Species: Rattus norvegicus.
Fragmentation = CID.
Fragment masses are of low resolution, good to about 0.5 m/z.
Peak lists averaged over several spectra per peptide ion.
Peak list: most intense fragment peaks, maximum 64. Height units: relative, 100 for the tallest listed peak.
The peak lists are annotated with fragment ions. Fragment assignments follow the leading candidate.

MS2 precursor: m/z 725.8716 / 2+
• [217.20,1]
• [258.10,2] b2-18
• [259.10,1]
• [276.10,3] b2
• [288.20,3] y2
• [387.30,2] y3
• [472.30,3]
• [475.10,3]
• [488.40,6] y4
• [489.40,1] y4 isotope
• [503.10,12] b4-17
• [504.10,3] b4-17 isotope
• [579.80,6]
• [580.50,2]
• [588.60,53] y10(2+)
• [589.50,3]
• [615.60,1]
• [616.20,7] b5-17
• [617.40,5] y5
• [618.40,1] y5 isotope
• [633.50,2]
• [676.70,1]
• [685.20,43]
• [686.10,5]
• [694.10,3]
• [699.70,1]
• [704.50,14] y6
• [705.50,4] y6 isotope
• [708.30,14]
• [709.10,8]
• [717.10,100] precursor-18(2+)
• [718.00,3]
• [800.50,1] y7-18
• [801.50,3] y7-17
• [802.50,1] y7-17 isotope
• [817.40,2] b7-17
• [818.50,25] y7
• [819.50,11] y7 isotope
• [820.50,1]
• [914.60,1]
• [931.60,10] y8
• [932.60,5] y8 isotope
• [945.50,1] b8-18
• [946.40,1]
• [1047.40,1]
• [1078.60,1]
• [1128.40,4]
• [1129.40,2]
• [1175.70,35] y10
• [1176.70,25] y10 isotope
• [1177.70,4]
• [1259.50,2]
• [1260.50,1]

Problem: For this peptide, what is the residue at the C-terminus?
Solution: That is arginine (R).

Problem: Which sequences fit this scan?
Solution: QM(+15.99)PFLNSETVLR [0.99]